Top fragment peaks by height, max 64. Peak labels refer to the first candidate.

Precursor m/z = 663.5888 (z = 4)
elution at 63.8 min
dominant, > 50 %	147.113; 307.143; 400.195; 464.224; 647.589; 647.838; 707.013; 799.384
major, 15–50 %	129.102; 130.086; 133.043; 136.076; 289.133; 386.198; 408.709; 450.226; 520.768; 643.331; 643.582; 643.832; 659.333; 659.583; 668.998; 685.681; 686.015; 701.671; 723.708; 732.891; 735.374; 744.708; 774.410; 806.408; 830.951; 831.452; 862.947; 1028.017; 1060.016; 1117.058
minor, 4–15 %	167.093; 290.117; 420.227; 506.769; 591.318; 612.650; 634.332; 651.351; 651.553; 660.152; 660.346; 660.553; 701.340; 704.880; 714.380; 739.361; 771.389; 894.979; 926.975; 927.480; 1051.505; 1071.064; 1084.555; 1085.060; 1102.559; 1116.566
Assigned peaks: {"129.102": "y1-H2O", "130.086": "y1-NH3", "133.043": "immonium C(cam)", "136.076": "immonium Y", "147.113": "y1", "289.133": "y2-H2O", "290.117": "y2-NH3", "307.143": "y2", "400.195": "b3", "420.227": "y3", "464.224": "b7++", "520.768": "b8++", "647.589": "p-CH4SO++++", "647.838": "p-CH4SO++++ M+1", "659.333": "p-NH3++++", "659.583": "p-NH3++++ M+1", "668.998": "b16+++", "707.013": "b17+++", "732.891": "y12++", "744.708": "b18+++", "771.389": "a6", "774.410": "y13-CH4SO++", "799.384": "b6", "806.408": "y13++", "830.951": "y14-CH4SO++", "831.452": "y14-CH4SO++ M+1", "862.947": "y14++", "894.979": "y15-CH4SO++", "926.975": "y15++", "927.480": "y15++ M+1", "1051.505": "b17-NH3++", "1060.016": "b17++", "1116.566": "b18++", "1117.058": "b18++ M+1"}
Proposed sequence: [Carbamidomethyl]-ADRVYHQLM[Oxidation]GHRPQLENLLC[Carbamidomethyl]K, less likely, 35% / ADRVYH[Carbamidomethyl]QLM[Oxidation]GHRPQLENLLC[Carbamidomethyl]K, less likely, 25%

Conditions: For digestion, trypsin was used. The instrument in this experiment was Orbitrap Exploris 480; ions were fragmented by HCD.